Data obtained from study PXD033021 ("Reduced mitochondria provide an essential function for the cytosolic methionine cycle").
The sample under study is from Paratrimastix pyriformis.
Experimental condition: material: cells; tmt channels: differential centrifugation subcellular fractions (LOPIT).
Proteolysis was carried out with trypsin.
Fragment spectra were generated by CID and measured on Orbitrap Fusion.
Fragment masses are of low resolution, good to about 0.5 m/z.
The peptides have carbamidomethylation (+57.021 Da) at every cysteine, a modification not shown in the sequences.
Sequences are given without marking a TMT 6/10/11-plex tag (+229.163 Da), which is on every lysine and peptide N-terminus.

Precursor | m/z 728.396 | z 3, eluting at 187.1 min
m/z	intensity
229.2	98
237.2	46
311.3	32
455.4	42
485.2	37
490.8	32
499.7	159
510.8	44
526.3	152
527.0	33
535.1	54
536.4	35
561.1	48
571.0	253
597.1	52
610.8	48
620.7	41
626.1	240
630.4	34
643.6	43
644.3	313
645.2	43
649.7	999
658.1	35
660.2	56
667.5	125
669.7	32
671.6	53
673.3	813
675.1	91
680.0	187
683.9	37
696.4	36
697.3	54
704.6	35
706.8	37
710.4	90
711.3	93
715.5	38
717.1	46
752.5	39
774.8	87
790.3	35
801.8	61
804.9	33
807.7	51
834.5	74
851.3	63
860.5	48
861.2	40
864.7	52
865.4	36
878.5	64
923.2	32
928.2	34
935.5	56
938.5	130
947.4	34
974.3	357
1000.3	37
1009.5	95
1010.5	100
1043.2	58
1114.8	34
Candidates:
  ILVGLGDTAAFAQQNFAAF (confidence 90%)
Elemental formula: C99[13C]4H156N23[15N]O28; Explained intensity: 27%; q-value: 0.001; Taxon: Paratrimastix pyriformis; Peptide ends: one end was not made by the enzyme
Fragment assignments: 237.2 y_2; 455.4 y_4; 697.3 y_6; 571.0 b_10++; 644.3 b_11++; 680.0 b_12++; 938.5 b_16++; 974.3 b_17++; 1009.5 b_18++; 878.5 y_8-H2O; 526.3 b_9-H2O++